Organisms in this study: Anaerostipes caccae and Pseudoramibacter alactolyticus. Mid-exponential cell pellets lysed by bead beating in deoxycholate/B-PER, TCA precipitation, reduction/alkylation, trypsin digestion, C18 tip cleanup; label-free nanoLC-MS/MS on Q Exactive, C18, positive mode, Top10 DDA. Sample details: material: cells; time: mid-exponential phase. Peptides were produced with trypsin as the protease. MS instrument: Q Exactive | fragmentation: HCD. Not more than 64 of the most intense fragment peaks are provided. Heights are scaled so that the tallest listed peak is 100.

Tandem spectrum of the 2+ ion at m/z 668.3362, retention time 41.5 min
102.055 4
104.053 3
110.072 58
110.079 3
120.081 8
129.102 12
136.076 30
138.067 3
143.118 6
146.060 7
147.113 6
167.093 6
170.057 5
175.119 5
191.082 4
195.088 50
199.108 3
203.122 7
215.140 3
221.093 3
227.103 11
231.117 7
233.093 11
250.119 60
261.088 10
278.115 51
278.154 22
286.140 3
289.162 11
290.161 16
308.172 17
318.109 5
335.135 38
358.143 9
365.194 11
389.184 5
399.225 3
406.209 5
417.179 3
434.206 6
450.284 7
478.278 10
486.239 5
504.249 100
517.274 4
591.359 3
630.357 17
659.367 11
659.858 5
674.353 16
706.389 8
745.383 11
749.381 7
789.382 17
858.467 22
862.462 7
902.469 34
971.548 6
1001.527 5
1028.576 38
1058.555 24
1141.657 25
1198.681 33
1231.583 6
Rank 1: NYGVLDGIPEMK
ID confidence: near certain, 99%
PTMs: none | Monoisotopic mass: 1334.6540 Da | Mass error: +2.8 ppm | Matched intensity: 52% | Protein match: Aminotransferase (ANACAC_01902, B0MEA7) | Position in protein: 78-89 | Species: Anaerostipes caccae | Order taken from the database: N1-Y2, G7-I8, P9-E10
Assigned peaks: 147.113 y1, 278.154 y2, 504.249 y4, 674.353 y6, 789.382 y7, 902.469 y8, 1001.527 y9, 1058.555 y10, 278.115 b2, 335.135 b3, 434.206 b4, 129.102 y1-H2O, 389.184 y3-H2O, 486.239 y4-H2O, 261.088 b2-NH3, 318.109 b3-NH3, 417.179 b4-NH3, 250.119 a2, 406.209 a4, 199.108 internal PE-CO, 221.093 internal YG, 227.103 internal PE, 286.140 internal LDG, 358.143 internal PEM, 399.225 internal LDGI, 102.055 imm E, 104.053 imm M, 136.076 imm Y
Likely interfering peptide: HGIGIIDIVENR [z=2] - 175.119 y1, 195.088 b2, 289.162 y2, 308.172 b3, 365.194 b4, 478.278 b5, 517.274 y4, 591.359 b6, 630.357 y5, 706.389 b7, 745.383 y6, 858.467 y7, 971.548 y8, 1028.576 y9, 1141.657 y10, 1198.681 y11